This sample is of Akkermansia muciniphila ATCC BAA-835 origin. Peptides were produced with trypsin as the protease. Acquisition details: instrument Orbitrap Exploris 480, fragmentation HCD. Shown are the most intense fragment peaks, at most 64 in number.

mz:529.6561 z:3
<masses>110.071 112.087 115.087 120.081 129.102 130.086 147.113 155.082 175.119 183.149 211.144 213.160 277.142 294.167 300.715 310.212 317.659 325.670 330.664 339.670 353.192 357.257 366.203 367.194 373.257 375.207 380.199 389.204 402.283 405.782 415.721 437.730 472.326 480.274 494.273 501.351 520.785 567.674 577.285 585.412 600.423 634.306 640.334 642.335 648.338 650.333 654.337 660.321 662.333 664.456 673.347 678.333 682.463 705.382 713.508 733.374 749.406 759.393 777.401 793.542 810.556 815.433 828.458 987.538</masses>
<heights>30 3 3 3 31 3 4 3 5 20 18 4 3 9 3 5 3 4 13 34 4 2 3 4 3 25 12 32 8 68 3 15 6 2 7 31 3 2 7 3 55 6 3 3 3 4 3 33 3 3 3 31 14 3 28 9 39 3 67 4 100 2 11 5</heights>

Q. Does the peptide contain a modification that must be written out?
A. No modifications to list.

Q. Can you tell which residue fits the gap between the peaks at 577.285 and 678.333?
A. The gap is 101.048, which matches threonine (T), residue mass 101.048.

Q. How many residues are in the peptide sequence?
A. The peptide is 14 residues long.

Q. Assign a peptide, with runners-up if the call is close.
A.
1) HRPGETVPLVVVRK - 99%

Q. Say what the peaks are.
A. {"810.556": "y7+", "405.782": "y7++", "777.401": "b7+", "600.423": "y5+", "749.406": "a7+", "339.670": "b6++", "660.321": "b6-H2O+", "389.204": "b7++", "501.351": "y4+", "678.333": "b6+", "129.102": "y1-H2O+", "110.071": "immonium H", "713.508": "y6+", "183.149": "int PL-CO", "211.144": "int PL", "437.730": "b8++", "330.664": "b6-H2O++", "380.199": "b7-H2O++", "294.167": "b2+", "402.283": "y3+", "577.285": "b5+", "494.273": "b9++", "987.538": "b9+", "310.212": "int VPL", "650.333": "a6+", "213.160": "int LV", "147.113": "y1+", "759.393": "b7-H2O+", "130.086": "y1-NH3+", "300.715": "y5++", "112.087": "immonium R-NH3", "277.142": "b2-NH3+", "155.082": "int PG", "357.257": "y6++"}

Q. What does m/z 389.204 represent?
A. m/z 389.204 is identified as b7++, representing the first 7 residues (HRPGETV), charge 2+.

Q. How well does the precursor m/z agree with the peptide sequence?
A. m/z (calc) = 529.6545; error = +3.0 ppm.